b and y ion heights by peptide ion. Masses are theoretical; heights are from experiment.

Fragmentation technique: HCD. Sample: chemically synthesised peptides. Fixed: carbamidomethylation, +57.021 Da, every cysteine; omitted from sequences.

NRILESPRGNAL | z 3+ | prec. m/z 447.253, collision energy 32
132.10(31%) [y1+]
203.14(5%) [y2+]
249.16(1%) [b4++]
271.15(10%) [b2+]
313.68(1%) [b5++]
314.18(1%) [y6++]
357.20(1%) [b6++]
384.24(16%) [b3+]
483.78(6%) [b8++]
497.32(16%) [b4+]
530.30(1%) [y5+]
569.31(100%) [b10++]
604.83(61%) [b11++]
626.36(22%) [b5+]
627.36(20%) [y6+]
713.39(6%) [b6+]
714.39(10%) [y7+]
843.43(3%) [y8+]
1137.61(1%) [b10+]

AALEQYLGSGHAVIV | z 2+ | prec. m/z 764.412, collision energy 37
118.09(7%) [y1+]
143.08(61%) [b2+]
231.17(43%) [y2+]
256.17(100%) [b3+]
385.21(41%) [b4+]
508.28(3%) [y10++]
513.27(18%) [b5+]
538.33(11%) [y5+]
564.28(5%) [b11++]
595.36(10%) [y6+]
676.33(18%) [b6+]
739.41(21%) [y8+]
789.41(4%) [b7+]
852.49(16%) [y9+]
1015.56(16%) [y10+]
1127.55(18%) [b11+]
1143.62(4%) [y11+]
1198.59(16%) [b12+]
1272.66(5%) [y12+]
1297.65(7%) [b13+]

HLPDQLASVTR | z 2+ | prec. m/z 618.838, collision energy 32
175.12(2%) [y1+]
251.15(68%) [b2+]
276.17(1%) [y2+]
375.24(1%) [y3+]
445.24(1%) [y8++]
462.27(1%) [y4+]
463.23(1%) [b4+]
493.77(4%) [y9++]
533.30(3%) [y5+]
550.31(3%) [y10++]
646.39(2%) [y6+]
704.37(1%) [b6+]
774.45(10%) [y7+]
889.47(2%) [y8+]
986.53(100%) [y9+]
1099.61(4%) [y10+]

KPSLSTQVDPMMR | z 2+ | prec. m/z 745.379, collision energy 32
175.12(17%) [y1+]
226.15(13%) [b2+]
426.27(7%) [b4+]
534.25(100%) [y4+]
681.33(15%) [y12++]
956.50(31%) [b9+]
977.45(12%) [y8+]
1064.49(20%) [y9+]
1264.60(18%) [y11+]
1361.66(22%) [y12+]

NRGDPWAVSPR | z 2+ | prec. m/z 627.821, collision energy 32
175.12(7%) [y1+]
271.15(6%) [b2+]
272.17(6%) [y2+]
328.17(1%) [b3+]
359.20(7%) [y3+]
363.67(1%) [b6++]
399.19(3%) [b7++]
406.72(2%) [y7++]
443.20(100%) [b4+]
448.72(2%) [b8++]
458.27(3%) [y4+]
529.31(5%) [y5+]
570.80(2%) [y10++]
715.39(2%) [y6+]
726.33(2%) [b6+]
797.37(6%) [b7+]
812.44(94%) [y7+]
896.44(8%) [b8+]
927.47(2%) [y8+]
983.47(7%) [b9+]
984.49(11%) [y9+]

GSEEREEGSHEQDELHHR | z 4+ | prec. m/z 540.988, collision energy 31
145.06(25%) [b2+]
156.59(6%) [y2++]
175.12(61%) [y1+]
225.12(67%) [y3++]
274.10(3%) [b3+]
281.66(89%) [y4++]
312.18(85%) [y2+]
346.19(38%) [y5++]
355.17(2%) [y8+++]
400.86(51%) [y9+++]
403.70(5%) [y6++]
409.17(2%) [b7++]
429.87(11%) [y10+++]
448.87(53%) [y11+++]
449.24(66%) [y3+]
467.73(15%) [y7++]
490.86(4%) [b13+++]
491.89(19%) [y12+++]
532.25(90%) [y8++]
534.90(7%) [y13+++]
549.73(18%) [b10++]
559.25(6%) [b5+]
562.32(24%) [y4+]
586.93(8%) [y14+++]
600.78(32%) [y9++]
614.25(18%) [b11++]
617.26(9%) [b16+++]
629.95(39%) [y15+++]
644.29(5%) [y10++]
662.94(12%) [b17+++]
672.81(16%) [y11++]
672.96(100%) [y16+++]
678.28(11%) [b12++]
688.29(16%) [b6+]
691.36(4%) [y5+]
701.97(8%) [y17+++]
735.79(55%) [b13++]
800.31(71%) [b14++]
806.39(7%) [y6+]
817.33(20%) [b7+]
856.85(23%) [b15++]
874.35(5%) [b8+]
925.38(12%) [b16++]
934.45(4%) [y7+]
961.39(14%) [b9+]

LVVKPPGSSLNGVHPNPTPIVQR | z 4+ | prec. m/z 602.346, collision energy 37
175.12(40%) [y1+]
213.16(69%) [b2+]
306.70(10%) [y5++]
312.23(8%) [b3+]
402.25(8%) [y3+]
511.29(8%) [y9++]
612.38(100%) [y5+]
624.00(22%) [y18+++]
656.35(79%) [y19+++]
714.89(19%) [y13++]
798.95(15%) [b16++]
810.48(65%) [y7+]
814.95(8%) [y15++]
858.46(7%) [y16++]
865.51(12%) [b9+]
886.97(11%) [y17++]
924.53(9%) [y8+]
935.50(34%) [y18++]
984.03(24%) [y19++]
1021.58(93%) [y9+]
1158.64(18%) [y10+]

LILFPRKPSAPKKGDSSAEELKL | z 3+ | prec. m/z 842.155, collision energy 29
227.18(33%) [b2+]
260.20(51%) [y2+]
340.26(17%) [b3+]
373.28(14%) [y3+]
674.93(20%) [b12++]
738.97(29%) [b13++]
825.00(14%) [b15++]
868.58(7%) [b7+]
876.47(6%) [y8+]
947.55(13%) [b18++]
1012.07(25%) [b19++]
1019.57(13%) [y19++]
1048.52(15%) [y10+]
1076.59(75%) [b20++]
1093.10(13%) [y20++]
1123.70(23%) [b10+]
1133.13(100%) [b21++]
1149.64(23%) [y21++]
1176.61(7%) [y11+]
1348.85(6%) [b12+]

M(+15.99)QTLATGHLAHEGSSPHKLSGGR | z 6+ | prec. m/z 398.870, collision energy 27
175.12(7%) [y1+]
276.10(41%) [b2+]
289.16(29%) [y3+]
309.19(30%) [y6++]
313.51(8%) [y9+++]
376.19(77%) [y4+]
377.15(33%) [b3+]
377.72(26%) [y7++]
393.20(10%) [b11+++]
426.25(49%) [y8++]
450.23(12%) [y13+++]
469.76(13%) [y9++]
473.91(13%) [y14+++]
489.28(100%) [y5+]
511.60(32%) [y15+++]
541.79(40%) [y11++]
557.29(19%) [y16+++]
576.30(30%) [y17+++]
606.31(38%) [y12++]
609.98(28%) [y18+++]
633.66(16%) [y19+++]
674.84(12%) [y13++]
710.36(14%) [y14++]
754.43(8%) [y7+]

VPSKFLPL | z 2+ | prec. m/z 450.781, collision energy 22
197.13(5%) [b2+]
229.15(20%) [y2+]
284.16(1%) [b3+]
336.71(1%) [b6++]
342.24(1%) [y3+]
352.72(1%) [y6++]
385.23(5%) [b7++]
401.25(100%) [y7++]
412.26(1%) [b4+]
489.31(1%) [y4+]
559.32(1%) [b5+]
617.40(1%) [y5+]
672.41(13%) [b6+]
704.43(12%) [y6+]
769.46(1%) [b7+]
801.49(16%) [y7+]

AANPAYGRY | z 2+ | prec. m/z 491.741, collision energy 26
143.08(13%) [b2+]
182.08(1%) [y1+]
257.12(17%) [b3+]
338.18(1%) [y2+]
354.18(2%) [b4+]
363.68(49%) [y6++]
395.20(10%) [y3+]
420.70(31%) [y7++]
425.21(2%) [b5+]
456.22(1%) [y8++]
558.27(17%) [y4+]
588.28(1%) [b6+]
629.30(12%) [y5+]
726.36(100%) [y6+]
801.40(1%) [b8+]
840.40(12%) [y7+]
911.44(1%) [y8+]